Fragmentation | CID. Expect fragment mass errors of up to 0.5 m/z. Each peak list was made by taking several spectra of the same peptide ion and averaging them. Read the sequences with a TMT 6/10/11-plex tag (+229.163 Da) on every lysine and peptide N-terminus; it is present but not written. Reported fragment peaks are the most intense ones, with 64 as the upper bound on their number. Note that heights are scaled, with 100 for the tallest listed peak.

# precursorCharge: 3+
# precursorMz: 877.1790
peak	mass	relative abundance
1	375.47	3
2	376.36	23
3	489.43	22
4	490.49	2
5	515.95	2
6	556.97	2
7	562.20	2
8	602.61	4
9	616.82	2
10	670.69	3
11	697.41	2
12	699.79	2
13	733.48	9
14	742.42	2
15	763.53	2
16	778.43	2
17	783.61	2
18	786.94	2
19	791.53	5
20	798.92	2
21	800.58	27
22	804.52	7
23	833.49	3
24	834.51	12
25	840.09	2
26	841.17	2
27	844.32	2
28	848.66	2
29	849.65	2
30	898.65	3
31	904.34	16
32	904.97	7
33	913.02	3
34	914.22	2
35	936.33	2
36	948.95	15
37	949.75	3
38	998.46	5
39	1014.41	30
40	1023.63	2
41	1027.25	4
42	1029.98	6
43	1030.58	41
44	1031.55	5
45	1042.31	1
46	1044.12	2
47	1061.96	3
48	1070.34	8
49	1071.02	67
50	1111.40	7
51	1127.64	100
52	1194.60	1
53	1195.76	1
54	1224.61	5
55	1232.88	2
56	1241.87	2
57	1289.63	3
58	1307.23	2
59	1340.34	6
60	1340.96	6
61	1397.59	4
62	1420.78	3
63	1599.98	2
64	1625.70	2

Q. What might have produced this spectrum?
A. VAGYLTPVPGGVGPMTVAMLLK
Estimated confidence: almost certain
Other possibilities: n/a

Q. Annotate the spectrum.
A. 376.36 [y(1) +K], 489.43 [y(2) +L], 804.52 [y(5) +AML], 1232.88 [y(9)], 1289.63 [y(10) +G], 1599.98 [y(14)], 800.58 [y(14) 2+], 898.65 [y(16) 2+ +PV], 834.51 [b(6)], 1030.58 [b(8) +PV], 1241.87 [b(11) +PGG], 1340.96 [b(12) +V], 1014.41 [b(19) 2+], 1071.02 [b(20) 2+ +L], 791.53 [y(14)-H2O 2+], 904.34 [b(17)-H2O 2+], 733.48 [y(4) or b(5)], 948.95 [b(18) 2+ or y(17) 2+], 1127.64 [b(9) or b(21) 2+], 490.49 [y(2) isotope], 1031.55 [b(8) isotope]

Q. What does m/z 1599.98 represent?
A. The peak at m/z 1599.98 is assigned to y(14), which represents the last 14 residues (PGGVGPMTVAMLLK), charge 1+.

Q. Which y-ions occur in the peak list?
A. y1, y2, y5, y9, y10, y14 and y16.

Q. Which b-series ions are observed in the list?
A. b6, b8, b11, b12, b19 and b20.